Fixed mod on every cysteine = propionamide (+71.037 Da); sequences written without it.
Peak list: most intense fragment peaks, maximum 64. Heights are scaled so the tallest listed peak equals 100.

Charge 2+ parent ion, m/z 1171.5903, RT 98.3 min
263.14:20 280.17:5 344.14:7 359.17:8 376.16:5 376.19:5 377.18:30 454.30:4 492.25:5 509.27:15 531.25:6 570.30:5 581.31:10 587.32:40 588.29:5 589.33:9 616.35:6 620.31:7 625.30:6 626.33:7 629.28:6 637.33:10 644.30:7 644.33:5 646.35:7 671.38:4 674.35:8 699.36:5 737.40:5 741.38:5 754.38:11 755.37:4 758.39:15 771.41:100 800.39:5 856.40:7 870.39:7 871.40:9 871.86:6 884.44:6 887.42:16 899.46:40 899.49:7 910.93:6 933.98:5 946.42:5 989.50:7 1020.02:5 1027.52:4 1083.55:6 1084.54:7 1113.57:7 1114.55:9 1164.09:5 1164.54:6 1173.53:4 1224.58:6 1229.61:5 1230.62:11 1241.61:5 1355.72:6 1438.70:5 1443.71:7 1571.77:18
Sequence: ATNPFLNETLQDVQPSPINPF (confident)
Modified residues: none
Theoretical neutral mass: 2341.1590 Da
Error: +3.0 ppm
Explained intensity: 62%
Bonds covered: 12 of 20
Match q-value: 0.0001
Taxon: Homo sapiens
Cleavage: one end was not made by the enzyme
Order taken from the database: A1-F5, T9-L10, D12-V13, P17-I18, P20-F21
Assigned peaks:
- 263.14: y2
- 377.18: y3
- 587.32: y5
- 674.35: y6
- 771.41: y7
- 899.46: y8
- 1113.57: y10
- 1241.61: y11
- 531.25: b5
- 644.33: b6
- 758.39: b7
- 887.42: b8
- 1229.61: b11
- 1443.71: b13
- 1571.77: b14
- 359.17: y3-H2O
- 570.30: y5-NH3
- 754.38: y7-NH3
- 1224.58: y11-NH3
- 1438.70: y13-NH3
- 626.33: b6-H2O
- 870.39: b8-NH3
- 1083.55: b10-H2O
- 1084.54: b10-NH3
- 509.27: internal PSPIN

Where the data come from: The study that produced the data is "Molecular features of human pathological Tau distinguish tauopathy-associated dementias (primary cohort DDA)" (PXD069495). The sample was obtained from Homo sapiens. Sample details: material: cerebral cortex; clinical group: Alzheimer disease; extract: sarkosyl-insoluble fraction. Proteolytic enzyme: trypsin. The measurements were made on timsTOF Pro.